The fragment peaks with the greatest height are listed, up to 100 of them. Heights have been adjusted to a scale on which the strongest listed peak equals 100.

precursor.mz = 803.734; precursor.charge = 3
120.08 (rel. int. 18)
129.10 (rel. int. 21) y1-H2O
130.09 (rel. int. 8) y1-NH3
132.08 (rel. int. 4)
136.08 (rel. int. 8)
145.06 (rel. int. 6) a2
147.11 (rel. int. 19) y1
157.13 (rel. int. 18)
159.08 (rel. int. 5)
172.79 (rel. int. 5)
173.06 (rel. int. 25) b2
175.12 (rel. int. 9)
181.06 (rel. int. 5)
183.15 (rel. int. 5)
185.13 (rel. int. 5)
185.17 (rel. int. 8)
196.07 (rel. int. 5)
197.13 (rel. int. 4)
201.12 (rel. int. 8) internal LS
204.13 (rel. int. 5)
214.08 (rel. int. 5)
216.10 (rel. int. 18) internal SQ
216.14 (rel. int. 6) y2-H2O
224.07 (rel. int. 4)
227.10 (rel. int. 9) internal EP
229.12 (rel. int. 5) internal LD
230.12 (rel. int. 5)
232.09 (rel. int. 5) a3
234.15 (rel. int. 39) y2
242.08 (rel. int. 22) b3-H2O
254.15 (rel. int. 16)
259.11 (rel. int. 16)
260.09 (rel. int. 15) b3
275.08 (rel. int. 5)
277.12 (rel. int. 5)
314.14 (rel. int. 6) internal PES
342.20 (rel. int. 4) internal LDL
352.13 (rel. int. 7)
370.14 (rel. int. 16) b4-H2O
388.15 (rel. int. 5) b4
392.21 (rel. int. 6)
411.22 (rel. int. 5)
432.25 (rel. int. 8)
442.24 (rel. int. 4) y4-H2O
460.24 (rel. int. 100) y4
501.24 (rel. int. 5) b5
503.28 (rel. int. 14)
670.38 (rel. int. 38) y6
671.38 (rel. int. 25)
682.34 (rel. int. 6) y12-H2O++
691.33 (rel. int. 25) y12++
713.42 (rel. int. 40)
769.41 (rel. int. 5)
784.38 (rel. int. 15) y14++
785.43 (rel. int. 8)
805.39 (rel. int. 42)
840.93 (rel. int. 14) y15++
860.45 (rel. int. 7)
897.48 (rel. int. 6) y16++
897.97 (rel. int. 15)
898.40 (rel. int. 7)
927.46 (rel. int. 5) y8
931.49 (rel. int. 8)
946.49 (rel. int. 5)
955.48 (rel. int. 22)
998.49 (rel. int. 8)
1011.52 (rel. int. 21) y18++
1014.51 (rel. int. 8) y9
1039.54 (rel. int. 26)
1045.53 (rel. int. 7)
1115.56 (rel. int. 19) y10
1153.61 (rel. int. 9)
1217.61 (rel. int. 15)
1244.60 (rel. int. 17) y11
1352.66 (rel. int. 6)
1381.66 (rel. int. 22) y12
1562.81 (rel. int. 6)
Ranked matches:
1. DGSQLDLLSVHETSQEPLPESK - 0.99
Chemical formula: C102H165N27O40; Monoisotopic mass: 2408.1707 Da; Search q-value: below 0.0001; Precursor neutral mass: 2408.180 Da; Residues the ladder does not order: D1-G2, S9-V10, Q15-E16, P17-L18, P19-E20

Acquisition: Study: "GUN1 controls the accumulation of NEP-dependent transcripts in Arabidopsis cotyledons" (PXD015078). The sample derives from Arabidopsis thaliana. The protease here was trypsin. Acquisition instrument: Q Exactive.